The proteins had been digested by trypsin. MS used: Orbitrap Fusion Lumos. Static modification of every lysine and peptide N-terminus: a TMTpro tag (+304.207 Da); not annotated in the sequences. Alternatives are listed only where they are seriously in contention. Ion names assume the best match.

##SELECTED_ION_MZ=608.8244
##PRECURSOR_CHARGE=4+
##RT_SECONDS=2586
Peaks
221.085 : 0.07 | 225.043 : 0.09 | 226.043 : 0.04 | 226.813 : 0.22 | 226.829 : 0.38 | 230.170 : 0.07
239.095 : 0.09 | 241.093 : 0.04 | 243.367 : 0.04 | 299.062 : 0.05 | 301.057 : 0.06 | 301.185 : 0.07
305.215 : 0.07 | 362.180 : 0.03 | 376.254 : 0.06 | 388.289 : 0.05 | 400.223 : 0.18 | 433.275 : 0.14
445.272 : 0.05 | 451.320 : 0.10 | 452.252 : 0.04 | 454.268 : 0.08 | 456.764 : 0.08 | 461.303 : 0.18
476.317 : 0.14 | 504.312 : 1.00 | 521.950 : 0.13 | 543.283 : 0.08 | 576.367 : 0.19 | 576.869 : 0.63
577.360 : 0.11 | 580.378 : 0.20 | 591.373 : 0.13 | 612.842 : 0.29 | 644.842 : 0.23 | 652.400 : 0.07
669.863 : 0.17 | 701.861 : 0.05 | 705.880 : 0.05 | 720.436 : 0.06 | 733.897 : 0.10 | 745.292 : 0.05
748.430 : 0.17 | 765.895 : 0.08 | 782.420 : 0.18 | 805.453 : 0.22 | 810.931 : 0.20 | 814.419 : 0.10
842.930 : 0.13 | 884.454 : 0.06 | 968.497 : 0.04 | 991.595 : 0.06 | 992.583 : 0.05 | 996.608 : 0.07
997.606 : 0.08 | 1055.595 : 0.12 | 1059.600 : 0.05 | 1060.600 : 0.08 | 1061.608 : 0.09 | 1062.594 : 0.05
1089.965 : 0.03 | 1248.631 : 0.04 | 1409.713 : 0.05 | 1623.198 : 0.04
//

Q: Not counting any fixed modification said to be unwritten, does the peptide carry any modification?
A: Yes. Present: oxidation on M12.

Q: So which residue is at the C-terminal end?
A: It is lysine (K).

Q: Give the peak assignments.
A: y1 +K 451.320 | y5 2+ 454.268 | y8 2+ +PM[Oxidation]H 644.842 | y9 2+ +N 701.861 | y11 2+ +GA 765.895 | y12 2+ +P 814.419 | y12 3+ 543.283 | y13 2+ +G 842.930 | b1 +A 376.254 | b2 +G 433.275 | b3 +A 504.312 | b5 +PF 748.430 | b6 +G 805.453 | y8-CH4SO 2+ 612.842 | y9-CH4SO 2+ 669.863 | y11-CH4SO 2+ 733.897 | y12-CH4SO 2+ 782.420 | y13-CH4SO 2+ 810.931 | a3 476.317 | a5 720.436 | intact tag 305.215

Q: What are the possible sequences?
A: AGAPFGPGANPM[Oxidation]HGRDQK, 99%